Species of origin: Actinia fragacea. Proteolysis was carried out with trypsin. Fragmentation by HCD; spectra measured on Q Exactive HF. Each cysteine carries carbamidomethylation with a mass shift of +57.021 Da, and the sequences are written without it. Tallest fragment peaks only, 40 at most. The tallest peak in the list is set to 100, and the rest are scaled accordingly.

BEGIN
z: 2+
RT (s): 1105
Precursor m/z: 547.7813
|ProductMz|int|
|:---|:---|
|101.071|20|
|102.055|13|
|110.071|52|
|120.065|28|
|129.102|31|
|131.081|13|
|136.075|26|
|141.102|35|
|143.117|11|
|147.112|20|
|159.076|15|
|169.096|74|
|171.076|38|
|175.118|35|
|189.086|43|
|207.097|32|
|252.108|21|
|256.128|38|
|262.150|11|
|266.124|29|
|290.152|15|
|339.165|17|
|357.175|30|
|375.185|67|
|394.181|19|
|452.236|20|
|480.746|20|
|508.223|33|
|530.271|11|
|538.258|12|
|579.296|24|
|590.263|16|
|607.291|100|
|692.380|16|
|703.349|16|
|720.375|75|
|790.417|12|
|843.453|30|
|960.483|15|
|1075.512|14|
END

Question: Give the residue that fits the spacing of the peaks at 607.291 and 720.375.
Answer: Between the peaks lies a gap of 113.084, matching leucine or isoleucine (L/I), for which the residue mass is 113.084.

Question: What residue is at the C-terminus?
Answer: Threonine [T].

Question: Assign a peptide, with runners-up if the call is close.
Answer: GAHQNVIPAST
Confidence: 99%

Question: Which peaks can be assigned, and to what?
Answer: a2 = 101.071 | y1-H2O = 102.055 | H immonium = 110.071 | y1 = 120.065 | int. AS-CO = 131.081 | int. PA-CO = 141.102 | int. AS = 159.076 | int. PA = 169.096 | y2-H2O = 189.086 | y2 = 207.097 | int. PAS = 256.128 | b3 = 266.124 | y4-H2O = 357.175 | y4 = 375.185 | b4 = 394.181 | b5 = 508.223 | a6 = 579.296 | b6-NH3 = 590.263 | b6 = 607.291 | a7 = 692.380 | b7-NH3 = 703.349 | b7 = 720.375

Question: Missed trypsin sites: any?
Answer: Missed cleavages: none.

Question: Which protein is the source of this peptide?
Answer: Glyceraldehyde-3-phosphate dehydrogenase (LOC116300146, A0A6P8I9T7, Actinia tenebrosa), residues 200 to 210.

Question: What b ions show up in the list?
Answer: b3, b4, b5, b6 and b7.